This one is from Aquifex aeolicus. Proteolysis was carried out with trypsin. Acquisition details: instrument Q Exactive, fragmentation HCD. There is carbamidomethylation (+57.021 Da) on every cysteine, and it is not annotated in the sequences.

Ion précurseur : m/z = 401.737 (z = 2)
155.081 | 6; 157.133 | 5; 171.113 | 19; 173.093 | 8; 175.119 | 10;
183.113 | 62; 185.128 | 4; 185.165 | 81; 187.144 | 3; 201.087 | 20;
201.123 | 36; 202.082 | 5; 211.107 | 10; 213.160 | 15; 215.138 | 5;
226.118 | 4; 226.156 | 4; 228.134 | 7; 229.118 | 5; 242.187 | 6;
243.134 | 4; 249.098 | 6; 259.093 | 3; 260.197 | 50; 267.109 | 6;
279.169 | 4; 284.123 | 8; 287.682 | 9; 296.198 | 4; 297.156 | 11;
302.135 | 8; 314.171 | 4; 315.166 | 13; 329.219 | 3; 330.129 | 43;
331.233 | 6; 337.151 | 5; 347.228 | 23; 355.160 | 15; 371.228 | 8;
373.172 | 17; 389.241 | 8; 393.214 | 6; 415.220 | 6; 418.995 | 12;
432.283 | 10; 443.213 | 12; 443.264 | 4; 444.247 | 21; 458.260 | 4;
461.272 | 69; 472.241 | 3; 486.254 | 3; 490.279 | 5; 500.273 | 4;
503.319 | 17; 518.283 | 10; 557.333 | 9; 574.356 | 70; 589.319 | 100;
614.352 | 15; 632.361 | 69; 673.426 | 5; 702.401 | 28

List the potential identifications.
GIEATAIK 0.99

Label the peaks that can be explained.
171.113: b2, 242.187: y2-H2O, 260.197: y2, 331.233: y3, 432.283: y4, 444.247: a5, 472.241: b5, 503.319: y5, 614.352: y6-H2O, 632.361: y6

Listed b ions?
b2 and b5.

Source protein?
Proteinase IV (sppA, O67855), residues 146 to 153.